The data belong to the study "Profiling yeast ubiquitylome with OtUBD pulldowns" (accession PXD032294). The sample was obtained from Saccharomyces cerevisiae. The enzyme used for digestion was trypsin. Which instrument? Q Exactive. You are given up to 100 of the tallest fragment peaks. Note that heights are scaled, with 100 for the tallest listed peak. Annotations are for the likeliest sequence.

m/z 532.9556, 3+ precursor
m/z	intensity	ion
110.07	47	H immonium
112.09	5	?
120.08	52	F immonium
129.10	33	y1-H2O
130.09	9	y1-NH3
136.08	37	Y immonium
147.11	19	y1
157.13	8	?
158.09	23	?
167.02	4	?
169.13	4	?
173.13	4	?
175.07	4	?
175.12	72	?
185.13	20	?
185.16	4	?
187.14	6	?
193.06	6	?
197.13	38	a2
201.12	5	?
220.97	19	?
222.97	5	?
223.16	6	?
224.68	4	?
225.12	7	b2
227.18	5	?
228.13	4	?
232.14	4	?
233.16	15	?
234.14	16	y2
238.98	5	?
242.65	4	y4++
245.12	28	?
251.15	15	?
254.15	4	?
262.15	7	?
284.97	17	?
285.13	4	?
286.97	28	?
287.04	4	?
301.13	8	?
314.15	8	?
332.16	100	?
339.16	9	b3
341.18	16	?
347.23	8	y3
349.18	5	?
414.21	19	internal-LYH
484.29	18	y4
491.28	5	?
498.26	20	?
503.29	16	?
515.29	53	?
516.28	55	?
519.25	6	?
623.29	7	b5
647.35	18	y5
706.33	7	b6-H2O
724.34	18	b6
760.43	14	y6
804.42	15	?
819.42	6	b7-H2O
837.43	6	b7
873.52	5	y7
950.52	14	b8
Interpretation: [-17.0265]-QLNFHTILYHISK (near certain)
Mods: cyclisation to pyroglutamate on the N-terminus; Chemical formula: C76H113N19O19; Calculated mass: 1595.8460 Da; Mass error: -0.7 ppm; Matched intensity: 39%; Bonds covered: 10 of 12; Residues the ladder does not order: Q1-L2, F4-H5